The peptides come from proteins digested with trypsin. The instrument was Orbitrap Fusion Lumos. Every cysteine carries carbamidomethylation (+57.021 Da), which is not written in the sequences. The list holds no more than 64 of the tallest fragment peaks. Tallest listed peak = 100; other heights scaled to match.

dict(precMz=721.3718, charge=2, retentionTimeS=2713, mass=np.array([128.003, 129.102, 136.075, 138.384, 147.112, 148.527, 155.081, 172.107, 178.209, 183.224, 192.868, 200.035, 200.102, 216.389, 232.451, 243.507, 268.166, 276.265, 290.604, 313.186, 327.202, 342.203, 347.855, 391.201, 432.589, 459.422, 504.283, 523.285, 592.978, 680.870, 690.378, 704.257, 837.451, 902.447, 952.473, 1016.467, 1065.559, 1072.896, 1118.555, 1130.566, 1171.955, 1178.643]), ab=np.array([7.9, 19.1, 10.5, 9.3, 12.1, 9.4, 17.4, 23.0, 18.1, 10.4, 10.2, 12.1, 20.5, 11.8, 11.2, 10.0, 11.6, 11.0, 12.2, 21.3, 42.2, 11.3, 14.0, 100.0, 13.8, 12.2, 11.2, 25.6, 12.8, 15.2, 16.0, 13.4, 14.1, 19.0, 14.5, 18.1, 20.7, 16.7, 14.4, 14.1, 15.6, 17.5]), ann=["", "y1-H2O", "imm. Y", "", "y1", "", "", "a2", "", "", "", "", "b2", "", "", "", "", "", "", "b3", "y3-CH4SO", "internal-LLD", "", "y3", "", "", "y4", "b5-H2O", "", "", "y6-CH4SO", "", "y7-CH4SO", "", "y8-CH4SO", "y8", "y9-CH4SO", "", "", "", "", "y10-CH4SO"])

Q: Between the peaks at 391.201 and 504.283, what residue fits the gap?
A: Gap 113.082: leucine or isoleucine (L/I), residue mass 113.084.

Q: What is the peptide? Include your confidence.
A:
- QALLDFYSLPM[+15.9949]K (99%)